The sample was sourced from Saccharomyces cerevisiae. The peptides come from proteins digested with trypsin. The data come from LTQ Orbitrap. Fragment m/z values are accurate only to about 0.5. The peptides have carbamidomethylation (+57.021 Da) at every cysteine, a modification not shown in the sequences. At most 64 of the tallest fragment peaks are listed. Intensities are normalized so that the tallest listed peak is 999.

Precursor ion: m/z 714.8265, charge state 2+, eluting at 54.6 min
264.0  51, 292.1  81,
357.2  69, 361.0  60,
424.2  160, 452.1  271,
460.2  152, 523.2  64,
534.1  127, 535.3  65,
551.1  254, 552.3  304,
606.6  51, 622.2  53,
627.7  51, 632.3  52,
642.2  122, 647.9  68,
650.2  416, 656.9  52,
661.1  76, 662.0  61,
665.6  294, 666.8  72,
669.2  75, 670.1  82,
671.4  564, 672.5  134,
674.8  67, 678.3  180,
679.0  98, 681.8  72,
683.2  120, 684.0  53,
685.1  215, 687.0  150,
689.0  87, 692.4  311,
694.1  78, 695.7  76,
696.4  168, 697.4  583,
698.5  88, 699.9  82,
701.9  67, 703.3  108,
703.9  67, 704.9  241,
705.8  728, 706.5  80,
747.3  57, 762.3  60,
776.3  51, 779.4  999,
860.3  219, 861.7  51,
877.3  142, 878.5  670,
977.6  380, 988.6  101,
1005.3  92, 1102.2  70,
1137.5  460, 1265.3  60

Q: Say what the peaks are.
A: 424.2 -> y3 +NYK; 552.3 -> y4 +Q; 779.4 -> y6 +NL; 878.5 -> y7 +V; 977.6 -> y8 +V; 1137.5 -> y9 +C; 452.1 -> b3 +CMC; 551.1 -> b4 +V; 650.2 -> b5 +V; 877.3 -> b7 +NL; 1005.3 -> b8 +Q; 762.3 -> y6-NH3; 632.3 -> b5-H2O; 747.3 -> b6-NH3; 860.3 -> b7-NH3; 264.0 -> a2; 523.2 -> a4; 622.2 -> a5; 292.1 -> b2 or y2-H2O; 534.1 -> y4-H2O or b4-NH3; 705.8 -> precursor-H2O(2+)

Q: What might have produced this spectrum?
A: CMCVVNLQNYK
Confidence: 0.99

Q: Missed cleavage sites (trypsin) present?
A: There are none.

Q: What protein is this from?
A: Large ribosomal subunit protein mL67 (MHR1, Q06630), residues 73 to 83.

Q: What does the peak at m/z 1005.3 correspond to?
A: m/z 1005.3 is assigned as b8, that is, the first 8 residues (CMCVVNLQ), charge 1+.

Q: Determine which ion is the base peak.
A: Identity of m/z 779.4: y6 - the last 6 residues (NLQNYK), charge 1+.